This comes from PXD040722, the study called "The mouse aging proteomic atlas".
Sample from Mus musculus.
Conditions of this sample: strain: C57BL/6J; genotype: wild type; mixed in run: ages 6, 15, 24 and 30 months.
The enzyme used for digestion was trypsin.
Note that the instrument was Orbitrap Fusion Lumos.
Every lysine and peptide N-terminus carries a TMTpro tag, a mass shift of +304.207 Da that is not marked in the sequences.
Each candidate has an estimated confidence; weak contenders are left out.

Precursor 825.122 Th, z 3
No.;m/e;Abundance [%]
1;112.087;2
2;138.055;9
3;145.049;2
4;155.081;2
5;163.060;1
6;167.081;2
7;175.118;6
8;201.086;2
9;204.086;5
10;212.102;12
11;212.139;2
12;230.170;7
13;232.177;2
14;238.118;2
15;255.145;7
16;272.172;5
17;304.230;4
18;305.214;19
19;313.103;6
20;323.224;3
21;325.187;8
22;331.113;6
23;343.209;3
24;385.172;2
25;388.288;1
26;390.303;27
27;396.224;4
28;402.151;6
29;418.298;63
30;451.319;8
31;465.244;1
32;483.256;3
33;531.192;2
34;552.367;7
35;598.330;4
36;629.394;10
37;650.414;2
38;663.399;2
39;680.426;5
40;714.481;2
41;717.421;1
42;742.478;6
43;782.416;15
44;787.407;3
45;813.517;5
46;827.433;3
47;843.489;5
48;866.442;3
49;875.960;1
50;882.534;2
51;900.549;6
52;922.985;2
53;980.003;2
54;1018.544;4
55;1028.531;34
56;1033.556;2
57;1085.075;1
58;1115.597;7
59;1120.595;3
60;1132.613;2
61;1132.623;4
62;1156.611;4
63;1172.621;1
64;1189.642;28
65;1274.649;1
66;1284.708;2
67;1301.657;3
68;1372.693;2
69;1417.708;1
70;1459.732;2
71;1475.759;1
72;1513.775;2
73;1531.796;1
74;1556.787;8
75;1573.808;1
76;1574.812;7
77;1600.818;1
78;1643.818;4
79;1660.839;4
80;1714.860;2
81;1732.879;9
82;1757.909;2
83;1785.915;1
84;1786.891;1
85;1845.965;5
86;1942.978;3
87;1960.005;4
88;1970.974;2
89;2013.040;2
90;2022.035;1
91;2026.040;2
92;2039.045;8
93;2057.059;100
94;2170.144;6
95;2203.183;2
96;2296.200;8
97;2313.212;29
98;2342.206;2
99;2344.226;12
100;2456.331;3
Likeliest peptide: LPNLASPSAEGPPRPSPGTAPR
Confidence: 0.99
Alternatives: none found
Molecular formula: C102[13C]7H178N30[15N]2O33 | Calculated monoisotopic mass: 2472.3410 Da | Bonds covered: 13 of 21 | From protein: Target of Myb1 membrane trafficking protein (Tom1, O88746) | Position in protein: 457-478 | Protein's organism: Mus musculus | Measured neutral mass: 2472.344 Da | Stretches of unproven order: P7-E10, P12-R14, P15-S16, P17-T19
Matched peaks:
y_1: 175.118
y_2: 272.172
y_3: 343.209
y_6: 598.330
y_8: 782.416
y_11: 1132.623
y_12: 1189.642
y_16: 1573.808
y_16++: 787.407
y_17: 1660.839
y_18++: 866.442
y_19++: 922.985
y_20++: 980.003
y_21++: 1028.531
b_1: 418.298
b_3: 629.394
b_4: 742.478
b_5: 813.517
b_6: 900.549
b_10: 1284.708
y_2-NH3: 255.145
y_10-NH3: 1018.544
y_11-NH3: 1115.597
y_12-NH3: 1172.621
y_13-NH3: 1301.657
y_14-NH3: 1372.693
y_15-NH3: 1459.732
y_16-NH3: 1556.787
y_17-NH3: 1643.818
y_18-NH3: 1714.860
y_21-NH3: 2039.045
b_6-H2O: 882.534
a_1: 390.303
a_4: 714.481
internal-GP: 155.081
internal-AE: 201.086
internal-PN: 212.102
internal-PNL: 325.187
internal-PSAE: 385.172
internal-PNLA: 396.224
internal-PNLAS: 483.256
Imm-R-NH3: 112.087
whole tag: 305.214